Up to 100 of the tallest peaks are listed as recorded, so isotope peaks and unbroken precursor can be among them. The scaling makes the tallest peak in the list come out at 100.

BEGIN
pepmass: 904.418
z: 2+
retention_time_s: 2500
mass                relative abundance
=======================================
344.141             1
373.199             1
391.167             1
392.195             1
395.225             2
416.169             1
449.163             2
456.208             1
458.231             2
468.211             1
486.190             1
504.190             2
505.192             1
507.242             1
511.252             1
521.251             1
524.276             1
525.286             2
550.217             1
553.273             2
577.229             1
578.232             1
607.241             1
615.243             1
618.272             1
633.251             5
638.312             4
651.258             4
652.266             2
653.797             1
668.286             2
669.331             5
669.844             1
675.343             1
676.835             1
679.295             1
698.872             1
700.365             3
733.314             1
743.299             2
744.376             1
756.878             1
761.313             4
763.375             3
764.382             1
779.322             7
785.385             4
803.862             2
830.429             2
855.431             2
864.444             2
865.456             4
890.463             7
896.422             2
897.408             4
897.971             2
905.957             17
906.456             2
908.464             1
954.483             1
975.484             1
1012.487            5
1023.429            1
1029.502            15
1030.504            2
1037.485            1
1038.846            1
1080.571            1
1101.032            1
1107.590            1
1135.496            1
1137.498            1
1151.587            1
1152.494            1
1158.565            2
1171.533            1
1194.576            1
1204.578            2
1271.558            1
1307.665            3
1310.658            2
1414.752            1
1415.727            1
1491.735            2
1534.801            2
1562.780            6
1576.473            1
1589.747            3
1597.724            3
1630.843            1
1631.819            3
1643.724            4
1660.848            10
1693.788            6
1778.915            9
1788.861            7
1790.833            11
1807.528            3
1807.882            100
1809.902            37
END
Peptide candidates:
#1 TTADDFQPFFNEKTF (probable)
Modified residues: none; Matched intensity: 16%; Backbone bonds with an ion: 7 of 14; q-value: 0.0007; Precursor neutral mass: 1806.821 Da; Termini: one end was not made by the enzyme
Interpreted peaks:
  395.225 y3
  486.190 b5-H2O
  504.190 b5
  505.192 b5 13C
  507.242 y4-NH3
  524.276 y4
  633.251 b6-H2O
  638.312 y5
  651.258 b6
  652.266 b6 13C
  761.313 b7-H2O
  779.322 b7
  785.385 y6
  1012.487 y8-NH3
  1023.429 b9
  1029.502 y8
  1030.504 y8 13C
  1152.494 b10-H2O

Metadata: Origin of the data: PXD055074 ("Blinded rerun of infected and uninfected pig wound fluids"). The sample analysed here came from Sus scrofa domesticus. The sample: material: wound fluid from dressing; time: 24 hours post infection (day 1); extract: endogenous peptides (30 kDa filtrate). The peptides result from digestion with trypsin. The data come from timsTOF HT.